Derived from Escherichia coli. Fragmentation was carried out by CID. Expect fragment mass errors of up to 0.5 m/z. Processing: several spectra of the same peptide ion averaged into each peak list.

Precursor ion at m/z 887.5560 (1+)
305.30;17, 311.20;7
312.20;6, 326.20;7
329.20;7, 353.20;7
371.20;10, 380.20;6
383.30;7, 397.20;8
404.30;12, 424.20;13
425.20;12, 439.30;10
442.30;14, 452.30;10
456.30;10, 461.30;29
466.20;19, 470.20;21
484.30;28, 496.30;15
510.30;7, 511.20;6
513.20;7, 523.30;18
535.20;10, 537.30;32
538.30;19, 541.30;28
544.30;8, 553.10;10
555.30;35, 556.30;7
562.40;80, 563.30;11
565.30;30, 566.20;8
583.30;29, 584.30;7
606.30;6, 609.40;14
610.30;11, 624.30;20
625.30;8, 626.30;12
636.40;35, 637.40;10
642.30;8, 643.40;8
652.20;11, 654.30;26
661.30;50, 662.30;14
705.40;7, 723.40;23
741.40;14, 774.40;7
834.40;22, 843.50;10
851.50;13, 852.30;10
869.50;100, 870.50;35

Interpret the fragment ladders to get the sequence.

At charge 1+, a precursor m/z of 887.5560 gives a neutral mass of 886.549 Da.

y ions read from the C-terminal end; the starting point is water plus a proton (19.018):
y ion 305.30: +286.28 = a gap, not read here
y ion 404.30: +99.00 = V
y ion 461.30: +57.00 = G
y ion 562.40: +101.10 = T
y ion 661.30: +98.90 = V
Gap between the last y ion and the whole peptide (MH+): 226.26 = possibly E + P, or L/I + L/I (order not shown)

Beginning at a proton (1.007), read the b ions from the N-terminus:
b ion 484.30: +483.29 = a gap, not read here
b ion 583.30: +99.00 = V
b ion 654.30: +71.00 = A
b ion 741.40: +87.10 = S
MH+ - H2O - last b ion: 128.15 = K/Q

These singly charged ions give only part of the sequence: <gap 226.26>VTGVAS(K/Q).

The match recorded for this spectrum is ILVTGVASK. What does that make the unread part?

IL weighs 226.168, for the gap of 226.26.
Total: 886.549 Da calculated, 886.549 Da from the precursor.

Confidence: near certain
Assignments: 305.30 y3, 404.30 y4, 456.30 a5, 461.30 y5, 466.20 b5-H2O, 484.30 b5, 555.30 a6, 562.40 y6, 563.30 y6 M+1, 565.30 b6-H2O, 566.20 b6-H2O M+1, 583.30 b6, 584.30 b6 M+1, 626.30 a7, 636.40 b7-H2O, 637.40 b7-H2O M+1, 654.30 b7, 661.30 y7, 662.30 y7 M+1, 723.40 b8-H2O, 741.40 b8, 869.50 prec-H2O